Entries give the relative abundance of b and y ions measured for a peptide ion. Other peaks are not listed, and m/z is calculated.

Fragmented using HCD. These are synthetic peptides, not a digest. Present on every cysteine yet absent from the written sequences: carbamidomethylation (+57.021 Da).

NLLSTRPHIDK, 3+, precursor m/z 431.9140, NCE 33
-----
(477.262,100) y8^2
(262.140,97) y2
(147.113,86) y1
(533.804,76) y9^2
(228.134,32) b2
(953.516,27) y8
(375.224,25) y3
(609.336,19) y5
(433.746,16) y7^2
(383.222,11) y6^2
(866.484,9) y7
(765.437,8) y6
(341.218,6) b3
(590.346,5) y10^2
(512.283,5) y4
-----

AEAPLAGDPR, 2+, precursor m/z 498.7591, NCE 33
-----
(272.172,100) y2
(201.087,25) b2
(725.394,17) y7
(515.257,9) y5
(628.341,7) y6
(175.119,6) y1
(796.431,6) y8
(272.124,4) b3
(363.201,4) y7^2
(444.220,2) y4
(369.177,1) b4
(482.261,1) b5
(553.298,1) b6
(398.719,1) y8^2
(314.674,1) y6^2
(925.474,1) y9
-----

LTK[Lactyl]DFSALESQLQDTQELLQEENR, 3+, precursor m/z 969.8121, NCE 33
-----
(788.390,100) y6
(675.306,97) y5
(547.247,74) y4
(901.474,74) y7
(1030.516,66) y8
(1374.650,65) y11
(1259.623,46) y10
(1502.708,44) y12
(418.204,43) y3
(289.162,41) y2
(1158.575,40) y9
(835.420,35) b7
(948.504,22) b8
(530.282,20) b4
(1615.792,18) y13
(175.119,16) y1
(1077.546,14) b9
(764.383,11) b6
(677.350,10) b5
(215.139,10) b2
(1292.637,7) b11
(474.755,7) b8^2
(539.277,6) b9^2
(1405.721,5) b12
(415.255,5) b3
(1060.523,5) b18^2
(1164.578,3) b10
(703.364,3) b12^2
(875.431,3) b15^2
(582.793,3) b10^2
(1743.851,2) y14
-----

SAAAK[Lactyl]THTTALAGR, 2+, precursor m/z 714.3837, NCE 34
-----
(927.501,100) y9
(826.453,76) y8
(230.114,43) b3
(1127.617,40) y10
(689.394,40) y7
(635.349,29) y12^2
(588.346,28) y6
(564.312,24) y10^2
(159.076,24) b2
(1198.654,23) y11
(599.831,23) y11^2
(301.151,22) b4
(175.119,15) y1
(501.267,9) b5
(416.262,9) y4
(303.178,9) y3
(413.730,9) y8^2
(464.254,8) y9^2
(487.299,8) y5
(232.140,8) y2
(602.314,8) b6
(670.868,8) y13^2
(739.373,5) b7
(1269.691,5) y12
(1125.590,4) b11
(1012.506,4) b10
-----

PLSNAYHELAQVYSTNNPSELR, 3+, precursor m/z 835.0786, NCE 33
-----
(1180.559,100) y10
(1017.496,90) y9
(612.804,58) b11^2
(601.330,53) y5
(1096.542,40) b10
(930.464,39) y8
(456.714,39) b8^2
(1224.601,37) b11
(548.775,33) b10^2
(829.416,30) y7
(1279.628,26) y11
(513.256,25) b9^2
(715.373,24) y6
(1025.505,20) b9
(912.421,19) b8
(1323.669,19) b12
(288.203,18) y2
(175.119,16) y1
(211.144,15) b2
(662.338,11) b12^2
(783.378,11) b7
(1478.723,10) y13
(1407.686,9) y12
(1000.479,9) b18^2
(392.193,7) b7^2
(298.176,6) b3
(646.320,5) b6
(483.256,5) b5
(504.278,5) y4
(1591.807,4) y14
(1486.733,4) b13
(301.169,3) y5^2
(1720.850,3) y15
(1147.046,3) y20^2
(417.246,3) y3
(412.219,3) b4
(929.458,3) y16^2
(787.386,2) b14^2
(640.318,2) y11^2
(1203.588,1) y21^2
(415.212,1) y7^2
(1857.909,1) y16
(465.736,1) y8^2
(743.870,1) b13^2
(509.252,1) y9^2
-----

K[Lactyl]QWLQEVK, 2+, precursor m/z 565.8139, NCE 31
-----
(802.446,100) y6
(329.182,76) b2
(147.113,42) y1
(246.181,30) y2
(616.366,27) y5
(515.261,26) b3
(503.282,21) y4
(930.504,18) y7
(628.345,12) b4
(375.224,11) y3
(756.404,7) b5
(885.446,7) b6
(492.761,6) b7^2
(378.706,3) b5^2
(314.676,1) b4^2
(443.227,1) b6^2
(984.515,1) b7
-----

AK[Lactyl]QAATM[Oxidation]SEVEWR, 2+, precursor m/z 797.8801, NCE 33
-----
(272.160,100) b2
(175.119,80) y1
(1124.504,56) y9
(1195.541,51) y10
(400.219,50) b3
(1053.467,47) y8
(361.198,41) y2
(1323.600,41) y11
(805.384,29) y6
(490.241,25) y3
(589.309,22) y4
(952.419,13) y7
(471.256,12) b4
(718.352,11) y5
-----

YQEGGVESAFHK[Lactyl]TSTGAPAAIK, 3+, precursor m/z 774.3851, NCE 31
-----
(292.129,100) b2
(147.113,50) y1
(499.324,36) y5
(916.510,33) y10
(260.197,33) y2
(815.462,12) y9
(421.172,11) b3
(950.992,10) y19^2
(1015.513,9) y20^2
(331.234,8) y3
(797.363,7) b14^2
(570.361,7) y6
(921.395,5) b9
(1253.685,5) y12
(627.382,3) y7
(250.166,3) y5^2
(478.193,3) b4
-----

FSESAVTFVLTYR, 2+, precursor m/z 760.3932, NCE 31
-----
(899.499,100) y7
(175.119,38) y1
(998.567,31) y8
(1069.604,28) y9
(798.451,26) y6
(439.230,19) y3
(522.219,15) b5
(1156.636,13) y10
(1372.711,11) y12
(552.314,9) y4
(235.108,9) b2
(364.150,8) b3
(651.382,7) y5
(722.336,6) b7
(451.182,3) b4
(338.182,3) y2
(869.404,3) b8
-----

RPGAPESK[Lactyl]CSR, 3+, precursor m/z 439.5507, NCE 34
-----
(382.220,100) b4
(175.119,26) y1
(262.151,24) y2
(311.183,18) b3
-----

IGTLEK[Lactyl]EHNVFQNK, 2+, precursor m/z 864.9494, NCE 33
-----
(261.156,100) y2
(272.160,62) b3
(536.283,57) y4
(886.453,54) y7
(1094.548,50) b9
(1193.616,43) b10
(1215.612,40) y9
(749.394,37) y6
(1344.654,34) y10
(147.113,29) y1
(1015.496,28) y8
(808.407,26) y13^2
(171.113,24) b2
(1340.684,22) b11
(635.351,22) y5
(389.214,20) y3
(729.373,19) y11^2
(980.505,19) b8
(1468.743,19) b12
(608.309,11) y9^2
(1457.738,8) y11
(672.831,8) y10^2
(714.403,7) b6
(547.777,6) b9^2
(779.897,6) y12^2
(843.446,5) b7
(514.287,4) b5
(385.245,4) b4
(597.312,4) b10^2
-----

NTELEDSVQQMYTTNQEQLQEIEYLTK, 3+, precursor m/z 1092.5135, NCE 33
-----
(216.098,100) b2
(248.160,72) y2
(1023.536,72) y8
(524.308,65) y4
(895.477,61) y7
(766.435,59) y6
(653.350,56) y5
(1393.721,55) y11
(1136.620,54) y9
(345.140,50) b3
(1264.678,43) y10
(361.245,42) y3
(147.113,41) y1
(458.225,39) b4
(702.294,21) b6
(1275.552,20) b11
(587.267,19) b5
(789.326,18) b7
(1521.780,12) y12
(1837.918,10) y15
(512.271,8) y8^2
-----

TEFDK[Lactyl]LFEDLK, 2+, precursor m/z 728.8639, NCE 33
-----
(231.098,100) b2
(651.335,80) y5
(260.197,67) y2
(1226.630,63) y9
(764.419,61) y6
(1079.562,54) y8
(147.113,44) y1
(964.535,43) y7
(504.266,38) y4
(375.224,27) y3
-----